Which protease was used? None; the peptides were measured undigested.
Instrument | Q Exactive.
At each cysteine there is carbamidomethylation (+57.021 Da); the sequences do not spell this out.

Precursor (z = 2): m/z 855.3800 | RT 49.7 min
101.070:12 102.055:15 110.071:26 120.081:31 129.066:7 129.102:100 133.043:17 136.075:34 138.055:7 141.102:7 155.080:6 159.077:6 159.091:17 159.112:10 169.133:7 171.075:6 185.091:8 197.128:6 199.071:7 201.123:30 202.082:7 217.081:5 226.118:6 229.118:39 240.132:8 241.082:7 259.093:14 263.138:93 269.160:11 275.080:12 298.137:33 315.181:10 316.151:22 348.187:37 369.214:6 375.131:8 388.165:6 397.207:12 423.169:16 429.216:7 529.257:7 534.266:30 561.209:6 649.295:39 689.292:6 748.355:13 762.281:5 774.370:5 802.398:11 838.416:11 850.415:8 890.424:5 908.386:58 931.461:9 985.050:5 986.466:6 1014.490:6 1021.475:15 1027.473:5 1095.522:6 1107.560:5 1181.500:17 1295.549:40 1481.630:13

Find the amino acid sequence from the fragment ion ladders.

Given a precursor m/z of 855.3800 and a charge of 2+, the neutral mass equals 1708.745 Da.

The y series goes from the C-terminus, and its starting value is water plus a proton (19.018):
y(n) 348.187: +329.169 = a stretch of undetermined residues
y(n) 534.266: +186.079 = W
y(n) 649.295: +115.029 = D
y(n) 748.355: +99.060 = V
y(n) 908.386: +160.031 = C(+57.02)
y(n) 1021.475: +113.089 = L/I
y(n) 1181.500: +160.025 = C(+57.02)
y(n) 1295.549: +114.049 = N
y(n) 1481.630: +186.081 = a mass that would fit W, or A + D, or E + G, or S + V
From: last y ion; to: whole peptide (MH+); difference: 228.12 = a mass that would fit D + L/I, or E + V

From the N-terminus, the b series, with one proton (1.007) as its origin:
b2 229.118: +228.111 = a mass that would fit D + L/I, or E + V, or M + P
b3 316.151: +87.033 = S
b5 529.257: +213.106 = a mass that would fit G + R, or N + V
b6 689.292: +160.035 = C(+57.02)

From b 316.151, y 1295.549 and the neutral mass: 99.06 = V

That gives <228.111>SVNCLCVDW<329.169>; these steps do not settle the rest. I and L are not distinguished.

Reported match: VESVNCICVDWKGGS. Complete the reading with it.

228.111 = VE (calculated 228.111)
329.169 = KGGS (calculated 329.170)
The whole peptide comes to 1708.755 Da, against 1708.745 measured.

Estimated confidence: 0.90
Annotated peaks: y8 at 908.39 | y11 at 1295.55 | y6 at 649.30 | b2 at 229.12 | y4 at 348.19 | b3-18 at 298.14 | a2 at 201.12 | y5 at 534.27 | b3 at 316.15 | y10 at 1181.50 | imm(W) at 159.09 | imm(C(cam)) at 133.04 | y9 at 1021.48 | imm(E) at 102.06 | y13 at 1481.63 | y7 at 748.36 | int(NC) at 275.08 | b4-18 at 397.21 | int(WK) at 315.18 | int(CVD) at 375.13 | int(ES-18) at 199.07 | y3-18 at 202.08 | b5 at 529.26 | int(CVDW) at 561.21 | int(NCI) at 388.17 | b6 at 689.29 | int(ES) at 217.08